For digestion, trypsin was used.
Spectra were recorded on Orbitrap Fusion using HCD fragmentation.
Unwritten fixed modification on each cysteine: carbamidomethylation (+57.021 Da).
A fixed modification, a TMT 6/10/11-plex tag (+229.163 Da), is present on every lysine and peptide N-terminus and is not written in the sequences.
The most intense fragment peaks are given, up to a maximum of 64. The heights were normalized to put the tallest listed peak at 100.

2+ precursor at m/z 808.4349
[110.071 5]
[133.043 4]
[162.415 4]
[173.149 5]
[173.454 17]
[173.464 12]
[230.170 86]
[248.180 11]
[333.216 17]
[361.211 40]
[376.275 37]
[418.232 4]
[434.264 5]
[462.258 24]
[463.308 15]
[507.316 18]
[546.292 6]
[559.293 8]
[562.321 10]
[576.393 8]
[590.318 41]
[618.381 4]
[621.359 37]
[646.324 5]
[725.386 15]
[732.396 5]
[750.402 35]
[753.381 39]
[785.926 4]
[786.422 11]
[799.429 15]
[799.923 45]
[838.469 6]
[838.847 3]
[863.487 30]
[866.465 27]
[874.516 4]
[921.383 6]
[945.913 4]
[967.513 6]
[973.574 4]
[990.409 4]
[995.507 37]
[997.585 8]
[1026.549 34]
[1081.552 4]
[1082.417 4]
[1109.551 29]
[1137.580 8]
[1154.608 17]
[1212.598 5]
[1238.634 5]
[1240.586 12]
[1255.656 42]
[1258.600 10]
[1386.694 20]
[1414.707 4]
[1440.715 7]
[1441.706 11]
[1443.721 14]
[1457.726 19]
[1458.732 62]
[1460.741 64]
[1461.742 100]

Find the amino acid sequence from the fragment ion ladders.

From precursor m/z 808.4349 and charge 2+, the neutral mass comes to 1614.855 Da.

y ions in order from the C-terminus, measured from water plus a proton (19.018):
y1 376.275: +357.257 = K(+229.16)
y2 507.316: +131.041 = M
y3 621.359: +114.043 = N
y4 750.402: +129.043 = E
y5 863.487: +113.085 = L/I
y6 1026.549: +163.062 = Y
y7 1154.608: +128.059 = Q
y8 1255.656: +101.048 = T
From the last y ion to the intact peptide (MH+): 360.21 = M with the terminal +229.16

Beginning at a proton (1.007), read the b ions from the N-terminus:
b1 361.211: +360.204 = M with the terminal +229.16
b2 462.258: +101.047 = T
b3 590.318: +128.060 = Q
b4 753.381: +163.063 = Y
b5 866.465: +113.084 = L/I
b6 995.507: +129.042 = E
b7 1109.551: +114.044 = N
b8 1240.586: +131.035 = M
End of the b ladder to MH+ - H2O: 357.27 = K(+229.16)

The peptide comes out as MTQYLENMK, calculated mass 1614.852 Da. Note that the steps do not separate L from I.

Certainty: 99%
Peak identities:
tag ion: 230.17
a1: 333.22
b1: 361.21
y1: 376.28
a2: 434.26
b2: 462.26
y2: 507.32
a3: 562.32
b3: 590.32
y3: 621.36
a4: 725.39
y4-H2O: 732.40
y4: 750.40
b4: 753.38
precursor-H2O++: 799.43
precursor-NH3++: 799.92
a5: 838.47
y5: 863.49
b5: 866.47
a6: 967.51
b6: 995.51
y6: 1026.55
a7: 1081.55
b7: 1109.55
y7-NH3: 1137.58
y7: 1154.61
a8: 1212.60
y8-NH3: 1238.63
b8: 1240.59
y8: 1255.66